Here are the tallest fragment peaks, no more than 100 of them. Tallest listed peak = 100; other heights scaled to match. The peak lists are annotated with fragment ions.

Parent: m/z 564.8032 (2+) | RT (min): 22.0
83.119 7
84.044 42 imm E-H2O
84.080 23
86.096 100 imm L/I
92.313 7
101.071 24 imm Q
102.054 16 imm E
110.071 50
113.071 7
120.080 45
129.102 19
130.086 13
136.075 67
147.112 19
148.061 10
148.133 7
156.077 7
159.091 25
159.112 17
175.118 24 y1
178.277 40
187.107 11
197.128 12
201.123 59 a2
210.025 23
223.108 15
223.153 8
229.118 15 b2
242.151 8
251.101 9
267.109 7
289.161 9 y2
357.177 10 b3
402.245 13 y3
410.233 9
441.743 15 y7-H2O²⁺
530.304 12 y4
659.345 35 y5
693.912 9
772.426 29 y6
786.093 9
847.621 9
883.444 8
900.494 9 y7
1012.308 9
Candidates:
1. DIQIEQLNR, very strong
Explained intensity: 45% | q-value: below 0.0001 | Taxon: Homo sapiens | Measured neutral mass: 1127.592 Da | Termini: one end was not made by the enzyme

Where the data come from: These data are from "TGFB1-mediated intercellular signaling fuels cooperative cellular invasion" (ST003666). The specimen is from Homo sapiens. Sample conditions: material: conditioned medium; strain: follower subpopulation. Proteolysis was carried out with trypsin. Instrument: Thermo Orbitrap Fusion Lumos Tribrid, HCD.